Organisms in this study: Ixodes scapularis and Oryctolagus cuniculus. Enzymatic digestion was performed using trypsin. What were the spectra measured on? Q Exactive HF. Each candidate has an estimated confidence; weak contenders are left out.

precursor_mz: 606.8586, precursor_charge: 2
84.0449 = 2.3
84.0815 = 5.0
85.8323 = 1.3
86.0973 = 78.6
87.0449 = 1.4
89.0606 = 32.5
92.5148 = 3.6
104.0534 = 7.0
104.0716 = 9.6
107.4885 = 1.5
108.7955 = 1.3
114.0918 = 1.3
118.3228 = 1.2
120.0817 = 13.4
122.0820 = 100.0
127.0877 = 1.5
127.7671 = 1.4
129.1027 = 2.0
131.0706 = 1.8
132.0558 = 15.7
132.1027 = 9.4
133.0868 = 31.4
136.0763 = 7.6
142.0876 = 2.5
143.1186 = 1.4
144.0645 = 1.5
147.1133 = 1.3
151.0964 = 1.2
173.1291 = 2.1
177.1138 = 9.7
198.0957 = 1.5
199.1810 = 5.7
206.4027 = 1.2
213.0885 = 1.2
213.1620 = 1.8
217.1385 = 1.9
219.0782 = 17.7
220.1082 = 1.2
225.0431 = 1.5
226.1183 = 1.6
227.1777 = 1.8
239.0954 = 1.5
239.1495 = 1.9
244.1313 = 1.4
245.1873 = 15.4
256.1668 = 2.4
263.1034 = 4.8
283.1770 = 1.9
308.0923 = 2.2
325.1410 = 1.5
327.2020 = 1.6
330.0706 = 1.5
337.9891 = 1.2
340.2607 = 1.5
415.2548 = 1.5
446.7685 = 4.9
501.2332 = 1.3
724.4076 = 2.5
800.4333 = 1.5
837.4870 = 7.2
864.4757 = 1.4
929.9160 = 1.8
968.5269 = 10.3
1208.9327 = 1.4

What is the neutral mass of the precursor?
Take the m/z, subtract 1.00728, multiply what remains by 2, and you get 1211.703 Da.

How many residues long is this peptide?
Length: 10 residues.

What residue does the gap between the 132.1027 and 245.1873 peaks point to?
The spacing comes out at 113.0846. That corresponds to leucine or isoleucine (L/I), residue mass 113.0841.

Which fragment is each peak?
{"y_1+": 132.1027, "y_2+": 245.1873, "b_2+": 227.1777, "b_6+": 724.4076, "b_7+": 837.4870, "b_8+": 968.5269, "y_1-H2O+": 114.0918, "a_2+": 199.1810, "Imm-E-H2O": 84.0449, "Imm-L/I": 86.0973, "Imm-M": 104.0534}

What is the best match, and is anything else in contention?
LLERPDLMLL
Conf.: firm, 98%

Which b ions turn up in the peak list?
b2, b6, b7 and b8.

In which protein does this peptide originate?
Acetyltransferase component of pyruvate dehydrogenase complex (IscW_ISCW013308, B7QA75, Ixodes scapularis), residues 558 to 567 (other genes whose proteins hold it: 5).